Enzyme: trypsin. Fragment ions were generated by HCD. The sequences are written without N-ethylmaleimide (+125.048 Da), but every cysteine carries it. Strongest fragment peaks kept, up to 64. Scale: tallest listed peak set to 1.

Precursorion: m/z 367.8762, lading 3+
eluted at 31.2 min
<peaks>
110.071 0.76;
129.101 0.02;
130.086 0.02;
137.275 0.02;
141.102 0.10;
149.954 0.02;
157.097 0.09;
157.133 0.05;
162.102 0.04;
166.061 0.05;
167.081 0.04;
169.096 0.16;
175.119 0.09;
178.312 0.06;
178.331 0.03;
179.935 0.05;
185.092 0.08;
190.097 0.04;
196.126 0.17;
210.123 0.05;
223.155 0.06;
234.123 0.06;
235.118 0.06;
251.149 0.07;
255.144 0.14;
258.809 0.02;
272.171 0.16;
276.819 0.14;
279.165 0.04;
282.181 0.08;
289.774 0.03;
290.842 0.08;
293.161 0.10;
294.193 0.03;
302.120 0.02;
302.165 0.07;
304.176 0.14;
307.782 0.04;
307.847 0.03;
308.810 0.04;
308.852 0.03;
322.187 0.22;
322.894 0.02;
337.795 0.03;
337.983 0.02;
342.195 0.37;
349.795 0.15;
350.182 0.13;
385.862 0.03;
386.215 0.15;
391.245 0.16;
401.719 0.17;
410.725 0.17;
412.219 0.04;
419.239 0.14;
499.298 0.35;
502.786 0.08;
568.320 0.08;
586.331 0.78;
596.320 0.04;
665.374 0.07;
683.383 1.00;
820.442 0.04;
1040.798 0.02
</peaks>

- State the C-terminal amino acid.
  R, arginine.

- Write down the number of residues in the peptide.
  It contains 10 residues.

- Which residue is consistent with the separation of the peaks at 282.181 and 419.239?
  The interval measures 137.058 and matches histidine (H), residue mass 137.059.

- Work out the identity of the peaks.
  175.119: y1, 272.171: y2, 386.215: y3, 499.298: y4, 586.331: y5, 683.383: y6, 342.195: y6^2, 820.442: y7, 410.725: y7^2, 502.786: y9^2, 169.096: b2, 282.181: b3, 419.239: b4, 210.123: b4^2, 302.165: b6^2, 255.144: y2-NH3, 568.320: y5-H2O, 665.374: y6-H2O, 401.719: y7-H2O^2, 293.161: b6-H2O^2, 141.102: a2, 391.245: a4, 157.097: int(PS-CO), 167.081: int(PS-H2O), 185.092: int(PS), 223.155: int(IH-CO), 235.118: int(HP), 251.149: int(IH), 322.187: int(AIH), 412.219: int(PSLN), 110.071: imm. H

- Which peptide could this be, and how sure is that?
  {"PAIHPSLNPR": "almost certain"}

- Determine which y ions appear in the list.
  y1, y2, y3, y4, y5, y6, y7 and y9.

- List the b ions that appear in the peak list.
  b2, b3, b4 and b6.